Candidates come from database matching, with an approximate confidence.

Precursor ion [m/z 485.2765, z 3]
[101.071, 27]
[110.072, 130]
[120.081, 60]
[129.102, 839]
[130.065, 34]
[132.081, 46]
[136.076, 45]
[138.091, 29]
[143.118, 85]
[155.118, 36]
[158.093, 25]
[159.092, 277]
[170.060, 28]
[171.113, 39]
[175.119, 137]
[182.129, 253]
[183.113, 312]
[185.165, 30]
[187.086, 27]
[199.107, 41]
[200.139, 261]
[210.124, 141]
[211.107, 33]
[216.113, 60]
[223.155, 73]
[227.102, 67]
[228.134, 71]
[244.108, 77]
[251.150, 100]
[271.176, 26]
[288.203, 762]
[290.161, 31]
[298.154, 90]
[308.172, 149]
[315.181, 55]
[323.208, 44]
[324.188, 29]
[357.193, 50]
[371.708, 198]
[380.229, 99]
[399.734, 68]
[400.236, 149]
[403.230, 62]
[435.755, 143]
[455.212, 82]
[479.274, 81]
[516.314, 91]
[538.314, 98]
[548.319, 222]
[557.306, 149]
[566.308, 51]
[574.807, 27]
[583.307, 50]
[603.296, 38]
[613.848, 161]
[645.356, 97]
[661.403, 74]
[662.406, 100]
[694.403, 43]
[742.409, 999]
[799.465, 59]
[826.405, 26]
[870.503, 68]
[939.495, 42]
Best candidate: QVLGWKPEIDLR
Conf.: secure, 99%
Lower-ranked matches: none in contention
Chemical formula: C67H108N18O18
Matched intensity: 59%
Backbone bonds with an ion: 9 of 11
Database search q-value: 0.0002
Source protein: GDP-mannose 4,6-dehydratase (gmd, A0A3G8M7U0)
Location: 297-308
Observed mass: 1452.808 Da
Stretches of unproven order: Q1-V2, G4-W5
Ions assigned:
[101.071, 27] a1
[110.072, 130] unassigned
[120.081, 60] unassigned
[129.102, 839] unassigned
[130.065, 34] unassigned
[132.081, 46] unassigned
[136.076, 45] unassigned
[138.091, 29] unassigned
[143.118, 85] int. LG-CO
[155.118, 36] unassigned
[158.093, 25] y1-NH3
[159.092, 277] imm. W
[170.060, 28] unassigned
[171.113, 39] int. LG
[175.119, 137] y1
[182.129, 253] unassigned
[183.113, 312] unassigned
[185.165, 30] unassigned
[187.086, 27] unassigned
[199.107, 41] int. PE-CO
[200.139, 261] a2
[210.124, 141] b2-H2O
[211.107, 33] b2-NH3
[216.113, 60] int. GW-CO
[223.155, 73] unassigned
[227.102, 67] int. PE
[228.134, 71] b2
[244.108, 77] int. GW
[251.150, 100] unassigned
[271.176, 26] y2-NH3
[288.203, 762] y2
[290.161, 31] unassigned
[298.154, 90] unassigned
[308.172, 149] unassigned
[315.181, 55] int. WK
[323.208, 44] b3-H2O
[324.188, 29] b3-NH3
[357.193, 50] int. LGW
[371.708, 198] y6++
[380.229, 99] b4-H2O
[399.734, 68] unassigned
[400.236, 149] unassigned
[403.230, 62] y3
[435.755, 143] y7++
[455.212, 82] int. PEID
[479.274, 81] p-H2O+++
[516.314, 91] y4
[538.314, 98] unassigned
[548.319, 222] unassigned
[557.306, 149] y9++
[566.308, 51] b5-H2O
[574.807, 27] b10-H2O++
[583.307, 50] unassigned
[603.296, 38] unassigned
[613.848, 161] y10++
[645.356, 97] y5
[661.403, 74] unassigned
[662.406, 100] unassigned
[694.403, 43] b6-H2O
[742.409, 999] y6
[799.465, 59] unassigned
[826.405, 26] unassigned
[870.503, 68] y7
[939.495, 42] unassigned

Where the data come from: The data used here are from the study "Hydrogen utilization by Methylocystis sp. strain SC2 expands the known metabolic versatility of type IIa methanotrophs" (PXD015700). The sample material stems from Methylocystis hydrogenophila. The sample: strain: SC2; material: cells. Proteins were subjected to digestion with trypsin. Instrument for these spectra: Q Exactive.